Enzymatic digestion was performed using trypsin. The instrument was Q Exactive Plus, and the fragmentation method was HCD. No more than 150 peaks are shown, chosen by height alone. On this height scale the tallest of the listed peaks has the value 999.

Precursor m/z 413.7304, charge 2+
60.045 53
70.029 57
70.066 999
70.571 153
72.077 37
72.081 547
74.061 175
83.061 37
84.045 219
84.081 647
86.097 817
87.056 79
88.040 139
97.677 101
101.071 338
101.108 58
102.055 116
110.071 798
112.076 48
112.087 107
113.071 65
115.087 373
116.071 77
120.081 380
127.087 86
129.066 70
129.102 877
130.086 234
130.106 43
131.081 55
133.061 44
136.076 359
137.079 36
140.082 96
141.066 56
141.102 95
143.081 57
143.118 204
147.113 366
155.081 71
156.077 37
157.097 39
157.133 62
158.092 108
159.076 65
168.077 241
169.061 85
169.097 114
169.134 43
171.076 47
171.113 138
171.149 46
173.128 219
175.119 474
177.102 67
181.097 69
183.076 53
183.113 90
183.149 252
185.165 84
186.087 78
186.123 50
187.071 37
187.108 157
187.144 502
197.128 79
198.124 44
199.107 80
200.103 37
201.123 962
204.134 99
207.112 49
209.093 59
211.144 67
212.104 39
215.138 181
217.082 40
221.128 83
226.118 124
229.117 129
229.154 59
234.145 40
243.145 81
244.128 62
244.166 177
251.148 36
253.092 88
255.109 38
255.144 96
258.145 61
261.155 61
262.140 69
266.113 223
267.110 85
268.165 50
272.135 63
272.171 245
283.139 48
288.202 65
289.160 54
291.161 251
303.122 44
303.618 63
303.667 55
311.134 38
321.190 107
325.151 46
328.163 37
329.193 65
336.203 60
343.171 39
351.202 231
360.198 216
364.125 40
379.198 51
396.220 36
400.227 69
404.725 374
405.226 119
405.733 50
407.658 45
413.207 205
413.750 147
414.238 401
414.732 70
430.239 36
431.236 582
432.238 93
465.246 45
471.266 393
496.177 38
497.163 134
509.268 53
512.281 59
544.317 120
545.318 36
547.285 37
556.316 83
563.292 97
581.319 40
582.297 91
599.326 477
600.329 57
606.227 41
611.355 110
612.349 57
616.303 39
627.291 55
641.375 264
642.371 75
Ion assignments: y1 at 175.119; y2 at 289.160; y3 at 360.198; y4 at 431.236; y5 at 544.317; y6 at 641.375; y6^2+ at 321.190; b2 at 186.087; b3 at 283.139; b4 at 396.220; y2-NH3 at 272.135; y3-NH3 at 343.171; b2-H2O at 168.077; b2-NH3 at 169.061; b3-NH3 at 266.113; b4-NH3 at 379.198; a1 at 101.071; a2 at 158.092; a3 at 255.144; p-H2O^2+ at 404.725; int. GPI at 268.165; imm(P) at 70.066; imm(Q-NH3) at 84.045; imm(L/I) at 86.097; imm(N) at 87.056; imm(R-NH3) at 112.087; p-H2O^2+ M+1 at 405.226; y4 M+1 at 432.238; y5 M+1 at 545.318
Possible sequences:
1) QGPIAANR [high]
PTMs: none | Theoretical neutral mass: 825.4457 Da | Mass error: +0.7 ppm | Intensity explained: 28% | Cleavages seen: 6 of 7 | Precursor neutral mass: 825.446 Da | Residues the ladder does not order: Q1-G2